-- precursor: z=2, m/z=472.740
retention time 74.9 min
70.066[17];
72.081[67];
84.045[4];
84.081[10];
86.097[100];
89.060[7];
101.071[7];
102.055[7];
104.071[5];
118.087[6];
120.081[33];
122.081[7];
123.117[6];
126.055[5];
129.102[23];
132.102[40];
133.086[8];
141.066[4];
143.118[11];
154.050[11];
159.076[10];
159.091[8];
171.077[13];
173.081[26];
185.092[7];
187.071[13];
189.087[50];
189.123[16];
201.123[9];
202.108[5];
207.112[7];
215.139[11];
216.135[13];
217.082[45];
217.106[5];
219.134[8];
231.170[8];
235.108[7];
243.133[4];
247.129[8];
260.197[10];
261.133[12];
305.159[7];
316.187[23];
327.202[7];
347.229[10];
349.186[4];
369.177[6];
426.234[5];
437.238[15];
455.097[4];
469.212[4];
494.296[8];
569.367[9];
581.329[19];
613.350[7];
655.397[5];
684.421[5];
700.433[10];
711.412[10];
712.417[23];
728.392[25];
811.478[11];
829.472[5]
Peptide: SEFSFSKL 99%
Elemental formula: C44H65N9O14 | Monoisotopic mass: 943.4651 Da | Matched intensity: 40% | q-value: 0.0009 | Order not fixed by the main ion series: S1-E2
Peak assignments:
mz,ion
84.045,immonium E-H2O
84.081,immonium K-NH3
86.097,immonium L/I
102.055,immonium E
120.081,immonium F
132.102,y1
189.087,a2
217.082,b2
260.197,y2
347.229,y3
494.296,y4
581.329,y5
728.392,y6

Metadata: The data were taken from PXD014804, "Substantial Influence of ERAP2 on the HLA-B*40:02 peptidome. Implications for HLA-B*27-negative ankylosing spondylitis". The specimen is from Homo sapiens. Conditions of this sample: strain: HMy2.C1R transfected with HLA-B*40:02; material: B lymphoblastoid cells; extract: HLA class I-bound peptides (W6/32 immunoaffinity, acid elution). Sample preparation did not include digestion with a protease. MS instrument: Q Exactive | fragmentation: HCD.